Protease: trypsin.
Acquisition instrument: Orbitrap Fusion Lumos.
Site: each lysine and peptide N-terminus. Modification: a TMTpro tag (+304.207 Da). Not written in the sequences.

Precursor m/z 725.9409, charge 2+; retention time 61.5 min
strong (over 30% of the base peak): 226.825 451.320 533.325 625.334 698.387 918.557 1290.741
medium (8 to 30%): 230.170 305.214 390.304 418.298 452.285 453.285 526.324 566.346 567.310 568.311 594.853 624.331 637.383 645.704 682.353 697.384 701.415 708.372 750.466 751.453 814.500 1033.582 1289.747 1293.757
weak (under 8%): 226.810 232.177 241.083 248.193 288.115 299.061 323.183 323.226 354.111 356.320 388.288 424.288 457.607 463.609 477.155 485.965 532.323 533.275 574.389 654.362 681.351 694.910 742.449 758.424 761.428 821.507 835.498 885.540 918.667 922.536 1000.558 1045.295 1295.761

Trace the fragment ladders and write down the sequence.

Precursor m/z 725.9409 at 2+ works out to 1449.867 Da neutral mass.

Reading the y ions from the C-terminus, with water plus a proton (19.018) as the start:
y1 451.320: +432.302 = K(+304.21)
y2 566.346: +115.026 = D
y3 637.383: +71.037 = A
y4 750.466: +113.083 = L/I
y5 821.507: +71.041 = A
y6 918.557: +97.050 = P
y7 1033.582: +115.025 = D
What remains between the final y ion and the whole peptide (MH+)? 417.29 = L/I with the terminal +304.21

b ions, from the N-terminus, starting at a proton (1.007):
b1 418.298: +417.291 = L/I with the terminal +304.21
b2 533.325: +115.027 = D
b4 701.415: +168.090 = tentatively A + P, order unknown
b5 814.500: +113.085 = L/I
b6 885.540: +71.040 = A
b7 1000.558: +115.018 = D
From: last b ion; to: whole peptide (MH+ - H2O); difference: 432.31 = K(+304.21)

The peptide that matches is IDPALADK, with a calculated mass of 1449.869 Da. The steps do not tell L from I, so the letters chosen there are not shown by the ladders.

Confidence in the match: 0.99
Fragment ions:
m/z 305.21: tag ion
m/z 390.30: a1
m/z 418.30: b1
m/z 451.32: y1
m/z 533.33: b2
m/z 566.35: y2
m/z 637.38: y3
m/z 701.42: b4
m/z 750.47: y4
m/z 814.50: b5
m/z 821.51: y5
m/z 885.54: b6
m/z 918.56: y6
m/z 1000.56: b7
m/z 1033.58: y7